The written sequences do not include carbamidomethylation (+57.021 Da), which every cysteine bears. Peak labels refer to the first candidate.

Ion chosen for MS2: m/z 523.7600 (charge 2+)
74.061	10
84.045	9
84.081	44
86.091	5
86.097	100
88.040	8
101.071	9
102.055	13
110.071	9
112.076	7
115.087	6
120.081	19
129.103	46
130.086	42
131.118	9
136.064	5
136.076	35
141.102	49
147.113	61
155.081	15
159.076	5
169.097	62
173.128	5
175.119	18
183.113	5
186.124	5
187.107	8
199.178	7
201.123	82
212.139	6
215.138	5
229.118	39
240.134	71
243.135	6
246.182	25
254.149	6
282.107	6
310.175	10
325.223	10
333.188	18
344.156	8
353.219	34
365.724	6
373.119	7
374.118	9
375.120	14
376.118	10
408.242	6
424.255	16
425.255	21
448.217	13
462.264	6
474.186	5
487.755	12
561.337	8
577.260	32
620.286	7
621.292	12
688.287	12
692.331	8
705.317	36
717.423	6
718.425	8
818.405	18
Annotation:
84.045: imm. E-H2O
86.097: imm. L/I
88.040: a1
101.071: imm. Q
102.055: imm. E
175.119: y1
201.123: a2
229.118: b2
333.188: y3
344.156: y6-H2O^2
448.217: y4
577.260: y5
688.287: y6-NH3
705.317: y6
818.405: y7
Top candidate: DLLQEDASR, confident, 99%
Theoretical neutral mass: 1045.5040 Da
Precursor error: +1.4 ppm
Taxon: Caenorhabditis elegans
Precursor neutral mass: 1045.505 Da

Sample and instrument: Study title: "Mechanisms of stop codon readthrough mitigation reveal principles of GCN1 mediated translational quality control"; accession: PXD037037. The study covers Caenorhabditis elegans and Homo sapiens. The proteins underwent trypsin digestion. Instrument: Q Exactive HF; fragmentation: HCD.